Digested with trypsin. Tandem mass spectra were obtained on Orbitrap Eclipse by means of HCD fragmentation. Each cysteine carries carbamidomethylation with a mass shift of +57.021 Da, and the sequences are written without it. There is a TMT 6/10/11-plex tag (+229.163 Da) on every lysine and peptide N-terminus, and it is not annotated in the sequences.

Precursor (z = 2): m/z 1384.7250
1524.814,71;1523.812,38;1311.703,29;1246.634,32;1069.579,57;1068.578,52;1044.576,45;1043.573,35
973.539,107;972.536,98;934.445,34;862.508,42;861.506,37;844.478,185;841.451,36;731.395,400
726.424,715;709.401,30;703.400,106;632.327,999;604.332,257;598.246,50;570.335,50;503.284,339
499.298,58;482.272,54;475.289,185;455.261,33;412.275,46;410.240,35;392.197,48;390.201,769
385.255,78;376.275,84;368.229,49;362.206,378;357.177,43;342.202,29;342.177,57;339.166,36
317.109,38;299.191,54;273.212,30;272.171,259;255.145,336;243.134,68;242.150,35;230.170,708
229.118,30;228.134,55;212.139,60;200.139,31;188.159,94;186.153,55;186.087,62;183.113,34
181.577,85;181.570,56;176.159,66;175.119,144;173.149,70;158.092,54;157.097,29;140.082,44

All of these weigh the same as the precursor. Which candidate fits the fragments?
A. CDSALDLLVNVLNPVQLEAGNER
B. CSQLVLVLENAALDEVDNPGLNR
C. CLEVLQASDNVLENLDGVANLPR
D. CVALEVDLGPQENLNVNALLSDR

Choose C, CLEVLQASDNVLENLDGVANLPR. The b and y ion matches total 2 for A, 2 for B, 16 for C and 2 for D.

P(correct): 0.99
Ion assignments: 157.097 [internal GV] | 158.092 [y1-NH3] | 175.119 [y1] | 186.087 [internal AN] | 200.139 [internal NL-CO] | 228.134 [internal NL] | 229.118 [internal EV] | 230.170 [cleaved tag] | 242.150 [internal LQ] | 243.134 [internal LE] | 255.145 [y2-NH3] | 272.171 [y2] | 317.109 [internal SDN] | 339.166 [internal LEN-H2O] | 342.177 [internal GVAN] | 342.202 [internal LEV] | 357.177 [internal LEN] | 362.206 [a1] | 368.229 [y3-NH3] | 385.255 [y3] | 390.201 [b1] | 475.289 [a2] | 482.272 [y4-NH3] | 499.298 [y4] | 503.284 [b2] | 570.335 [y5] | 604.332 [a3] | 632.327 [b3] | 703.400 [a4] | 709.401 [y7-NH3] | 726.424 [y7] | 731.395 [b4] | 841.451 [y8] | 844.478 [b5] | 972.536 [b6] | 973.539 [b6 13C] | 1043.573 [b7] | 1044.576 [b7 13C] | 1068.578 [y10] | 1069.579 [y10 13C] | 1523.812 [y14]